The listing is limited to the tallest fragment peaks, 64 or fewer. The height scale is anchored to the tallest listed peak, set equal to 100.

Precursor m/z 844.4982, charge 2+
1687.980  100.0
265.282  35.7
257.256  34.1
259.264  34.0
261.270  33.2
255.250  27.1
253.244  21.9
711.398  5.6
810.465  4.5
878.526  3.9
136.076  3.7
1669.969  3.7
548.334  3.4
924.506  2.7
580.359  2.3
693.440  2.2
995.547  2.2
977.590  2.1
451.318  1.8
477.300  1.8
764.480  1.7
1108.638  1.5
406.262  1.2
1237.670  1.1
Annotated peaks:
y1	451.318
y2	580.359
y3	693.440
y4	764.480
y5	878.526
y6	977.590
b1	406.262
b2	477.300
b3	548.334
b4	711.398
b5	810.465
b6	924.506
b7	995.547
b8	1108.638
b9	1237.670
parent	1687.980
imm(Y)	136.076
Leading candidate: (+304.21)-TAAYVNAIEK(+304.21)
Assignment confidence: high
PTMs: a TMTpro tag on the N-terminus and a TMTpro tag on K10
Monoisotopic mass: 1686.9802 Da
Error: +1.0 ppm
Share of listed intensity explained: 43%
Bonds covered: 9 of 9
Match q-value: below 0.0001
Source protein: Glutamate dehydrogenase 1, mitochondrial (Glud1, A0A8C2MML4)
Position in protein: 536-545
Neutral mass: 1686.982 Da
Order taken from the database: none

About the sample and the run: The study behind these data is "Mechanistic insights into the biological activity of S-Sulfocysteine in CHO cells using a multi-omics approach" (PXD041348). Source species: Cricetulus griseus. Sample details: run type: fraction series; strain: CHO-K1 GS; material: cells; extract: tryptic peptides, high pH reversed-phase fraction; fraction: fraction 3. Proteins were digested with trypsin. Measurements were performed with timsTOF Pro as the instrument.